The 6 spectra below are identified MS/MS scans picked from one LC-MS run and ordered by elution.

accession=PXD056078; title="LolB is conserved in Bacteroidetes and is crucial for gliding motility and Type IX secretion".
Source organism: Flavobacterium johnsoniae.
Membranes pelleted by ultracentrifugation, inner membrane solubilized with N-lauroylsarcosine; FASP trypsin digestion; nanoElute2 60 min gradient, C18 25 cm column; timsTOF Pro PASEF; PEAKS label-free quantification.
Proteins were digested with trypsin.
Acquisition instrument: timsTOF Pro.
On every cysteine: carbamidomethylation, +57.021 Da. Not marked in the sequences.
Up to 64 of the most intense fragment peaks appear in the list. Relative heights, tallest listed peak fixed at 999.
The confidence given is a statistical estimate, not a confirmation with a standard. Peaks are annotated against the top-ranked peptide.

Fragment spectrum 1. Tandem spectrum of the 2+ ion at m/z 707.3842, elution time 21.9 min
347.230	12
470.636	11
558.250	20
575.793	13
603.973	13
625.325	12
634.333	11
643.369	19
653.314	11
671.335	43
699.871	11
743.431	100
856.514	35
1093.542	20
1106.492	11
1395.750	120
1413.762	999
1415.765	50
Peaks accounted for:
347.230 → y3
743.431 → y7
856.514 → y8
558.250 → b5
671.335 → b6
634.333 → b12++
575.793 → b11-H2O++
625.325 → b12-H2O++
1413.762 → precursor
Suggested sequence: EGENKIPAEVTVK
ID confidence: fairly high
Other contenders: none in contention
Error: +1.9 ppm
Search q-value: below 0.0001
Protein match: alpha-L-fucosidase (Fjoh_2040, A5FIA5)
Neutral mass: 1412.754 Da

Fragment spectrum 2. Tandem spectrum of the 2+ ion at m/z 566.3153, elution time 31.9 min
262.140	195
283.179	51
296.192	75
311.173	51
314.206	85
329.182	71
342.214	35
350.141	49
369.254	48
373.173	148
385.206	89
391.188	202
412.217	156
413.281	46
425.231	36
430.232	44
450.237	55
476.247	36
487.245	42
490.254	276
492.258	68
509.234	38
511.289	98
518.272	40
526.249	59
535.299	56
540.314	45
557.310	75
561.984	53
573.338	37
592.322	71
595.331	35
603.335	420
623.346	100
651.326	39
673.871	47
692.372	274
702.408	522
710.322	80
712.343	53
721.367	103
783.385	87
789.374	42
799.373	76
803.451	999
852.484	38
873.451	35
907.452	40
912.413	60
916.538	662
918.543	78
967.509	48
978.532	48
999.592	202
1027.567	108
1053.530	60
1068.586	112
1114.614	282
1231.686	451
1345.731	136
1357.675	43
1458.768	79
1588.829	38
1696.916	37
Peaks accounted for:
262.140 → y2
391.188 → y3
490.254 → y4
603.335 → y5
702.408 → y6
803.451 → y7
916.538 → y8
329.182 → b3
430.232 → b4
373.173 → y3-H2O
999.592 → y9-H2O
311.173 → b3-H2O
412.217 → b4-H2O
511.289 → b5-H2O
852.484 → b8-H2O
967.509 → b9-H2O
557.310 → precursor-H2O++
314.206 → LTV internal
Suggested sequence: NTLTVIVEDK
ID confidence: high
Other contenders: none in contention
Error: -2.0 ppm
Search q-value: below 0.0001
Protein match: SusC-like TonB-dependent receptor (Fjoh_3802, A5FDB2)
Neutral mass: 1130.616 Da

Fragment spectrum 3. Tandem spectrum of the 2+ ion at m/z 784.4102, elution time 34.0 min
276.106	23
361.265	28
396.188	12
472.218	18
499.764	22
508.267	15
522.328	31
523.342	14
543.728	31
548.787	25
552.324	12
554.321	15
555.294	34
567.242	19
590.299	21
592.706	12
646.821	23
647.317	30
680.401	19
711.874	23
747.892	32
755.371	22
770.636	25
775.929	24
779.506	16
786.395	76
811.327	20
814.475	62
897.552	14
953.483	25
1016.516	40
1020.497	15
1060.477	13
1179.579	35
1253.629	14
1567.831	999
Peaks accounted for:
814.475 → y6
1016.516 → y8
1179.579 → y9
590.299 → y9++
552.324 → b4
1020.497 → b8
499.764 → y8-H2O++
711.874 → y11-NH3++
361.265 → a3
Suggested sequence: KFLYSDHEIFLR
ID confidence: fairly high
Other contenders: none in contention
Error: -8.7 ppm
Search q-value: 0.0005
Neutral mass: 1566.806 Da

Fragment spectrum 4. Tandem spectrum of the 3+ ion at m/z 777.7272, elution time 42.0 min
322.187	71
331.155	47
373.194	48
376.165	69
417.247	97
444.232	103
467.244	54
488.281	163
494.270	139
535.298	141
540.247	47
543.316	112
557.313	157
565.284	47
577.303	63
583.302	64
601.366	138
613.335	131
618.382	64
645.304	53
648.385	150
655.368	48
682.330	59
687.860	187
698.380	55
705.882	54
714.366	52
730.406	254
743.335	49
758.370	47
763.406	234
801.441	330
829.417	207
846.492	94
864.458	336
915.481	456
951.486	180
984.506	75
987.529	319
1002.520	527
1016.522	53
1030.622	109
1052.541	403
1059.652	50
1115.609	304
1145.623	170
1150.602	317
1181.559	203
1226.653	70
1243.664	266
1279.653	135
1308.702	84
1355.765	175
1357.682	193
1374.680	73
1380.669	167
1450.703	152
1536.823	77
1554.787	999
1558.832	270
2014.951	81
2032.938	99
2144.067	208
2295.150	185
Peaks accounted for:
322.187 → y2
535.298 → y4
648.385 → y5
763.406 → y6
864.458 → y7
951.486 → y8
1052.541 → y9
1181.559 → y10
543.316 → b5
987.529 → b9
494.270 → b9++
1150.602 → b10
1279.653 → b11
1380.669 → b12
467.244 → y8-H2O++
2014.951 → y17-NH3
682.330 → b12-NH3++
1450.703 → b13-NH3
Suggested sequence: SVISRPEFAYETSTDINVFR
ID confidence: high
Other contenders: none in contention
Error: +2.4 ppm
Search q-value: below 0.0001
Protein match: acyl-CoA oxidase (SAMN05444388_104191, A0A1M5MJ46)
Neutral mass: 2330.160 Da

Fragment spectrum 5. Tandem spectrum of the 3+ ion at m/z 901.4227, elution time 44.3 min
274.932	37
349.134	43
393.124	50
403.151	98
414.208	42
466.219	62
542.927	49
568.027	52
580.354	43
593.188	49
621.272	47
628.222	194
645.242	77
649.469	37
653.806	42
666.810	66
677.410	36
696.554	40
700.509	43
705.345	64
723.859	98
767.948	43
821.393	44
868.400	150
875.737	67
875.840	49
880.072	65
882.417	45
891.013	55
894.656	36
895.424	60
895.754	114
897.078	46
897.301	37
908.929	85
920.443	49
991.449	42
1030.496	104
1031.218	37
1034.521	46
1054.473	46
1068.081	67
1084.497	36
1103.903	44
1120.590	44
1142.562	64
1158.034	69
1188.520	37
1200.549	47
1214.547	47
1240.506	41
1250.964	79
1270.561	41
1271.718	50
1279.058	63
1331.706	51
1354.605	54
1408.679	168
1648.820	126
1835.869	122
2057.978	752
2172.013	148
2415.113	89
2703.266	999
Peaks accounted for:
705.345 → y6
868.400 → y7
1054.473 → y9
1240.506 → y11
2057.978 → y18
2172.013 → y19
2415.113 → y21
403.151 → b4
645.242 → b6
1648.820 → b15
882.417 → b16++
1214.547 → b22++
628.222 → b6-NH3
666.810 → b12-NH3++
908.929 → b17-H2O++
895.424 → precursor-H2O+++
895.754 → precursor-NH3+++
Suggested sequence: ASEDQNPPLHLFLGEDAYNMANQK
ID confidence: fairly high
Other contenders: none in contention
Error: +0.8 ppm
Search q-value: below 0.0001
Protein match: NADP-dependent 3-hydroxy acid dehydrogenase YdfG (SAMN05444388_10155, A0A1M5FQR8)
Neutral mass: 2701.246 Da

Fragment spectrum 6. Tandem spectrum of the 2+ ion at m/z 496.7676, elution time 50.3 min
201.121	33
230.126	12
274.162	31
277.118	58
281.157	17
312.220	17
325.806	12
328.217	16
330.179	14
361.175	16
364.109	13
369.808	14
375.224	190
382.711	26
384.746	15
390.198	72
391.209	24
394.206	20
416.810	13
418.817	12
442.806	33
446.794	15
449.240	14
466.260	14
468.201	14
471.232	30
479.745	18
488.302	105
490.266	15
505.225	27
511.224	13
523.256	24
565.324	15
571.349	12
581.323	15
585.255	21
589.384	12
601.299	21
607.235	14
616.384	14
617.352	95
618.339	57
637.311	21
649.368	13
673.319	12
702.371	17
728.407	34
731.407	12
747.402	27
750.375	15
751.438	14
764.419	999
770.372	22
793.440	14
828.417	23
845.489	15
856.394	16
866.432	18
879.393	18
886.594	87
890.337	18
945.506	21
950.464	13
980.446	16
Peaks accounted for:
375.224 → y3
488.302 → y4
617.352 → y5
764.419 → y6
382.711 → y6++
505.225 → b4
731.407 → b6
747.402 → y6-NH3
828.417 → b7-H2O
201.121 → a2
277.118 → FE internal
Suggested sequence: DIFELLDK
ID confidence: high
Other contenders: none in contention
Error: -2.0 ppm
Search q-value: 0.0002
Neutral mass: 991.521 Da